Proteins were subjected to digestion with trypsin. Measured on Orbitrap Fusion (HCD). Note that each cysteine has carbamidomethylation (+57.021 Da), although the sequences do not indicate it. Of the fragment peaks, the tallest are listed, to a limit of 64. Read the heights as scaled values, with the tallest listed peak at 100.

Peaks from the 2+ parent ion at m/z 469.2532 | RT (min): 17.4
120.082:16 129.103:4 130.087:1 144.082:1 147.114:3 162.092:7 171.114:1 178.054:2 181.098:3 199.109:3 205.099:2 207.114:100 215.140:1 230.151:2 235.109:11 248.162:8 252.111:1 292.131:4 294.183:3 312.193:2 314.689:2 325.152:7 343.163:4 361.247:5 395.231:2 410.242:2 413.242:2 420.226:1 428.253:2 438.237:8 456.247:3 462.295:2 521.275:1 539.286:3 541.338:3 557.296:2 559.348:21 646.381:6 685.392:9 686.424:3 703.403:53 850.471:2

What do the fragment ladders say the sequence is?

Given a precursor m/z of 469.2532 and a charge of 2+, the neutral mass equals 936.492 Da.

With water plus a proton (19.018) as the starting point, the y ladder from the C-terminus reads:
y1 147.114: +128.096 = K
y2 248.162: +101.048 = T
y3 361.247: +113.085 = L/I
y4 462.295: +101.048 = T
y5 559.348: +97.053 = P
y6 646.381: +87.033 = S
y7 703.403: +57.022 = G
y8 850.471: +147.068 = F
MH+ exceeds the last y ion by 87.03, corresponding to S

b ladder, read from the N-terminal end, beginning with a proton (1.007):
b2 235.109: +234.102 = possibly A + Y, or F + S, or H + P
b3 292.131: +57.022 = G

matched_peptide = SFGSPTITK; calculated_mass = 936.492 Da. The mass differences alone cannot distinguish L from I.

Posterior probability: 99%
Labelled peaks: imm F = 120.082, y1-18 = 129.103, y1-17 = 130.087, y1 = 147.114, int(PT-28) = 171.114, int(PT-18) = 181.098, int(PT) = 199.109, int(FG) = 205.099, a2 = 207.114, int(TI) = 215.140, y2-18 = 230.151, b2 = 235.109, y2 = 248.162, b3 = 292.131, int(PTI-18) = 294.183, int(PTI) = 312.193, y6-18^2 = 314.689, int(GSPT) = 343.163, y3 = 361.247, int(PTIT) = 413.242, y4 = 462.295, y5-18 = 541.338, y5 = 559.348, y6 = 646.381, y7-18 = 685.392, y7 = 703.403, y8 = 850.471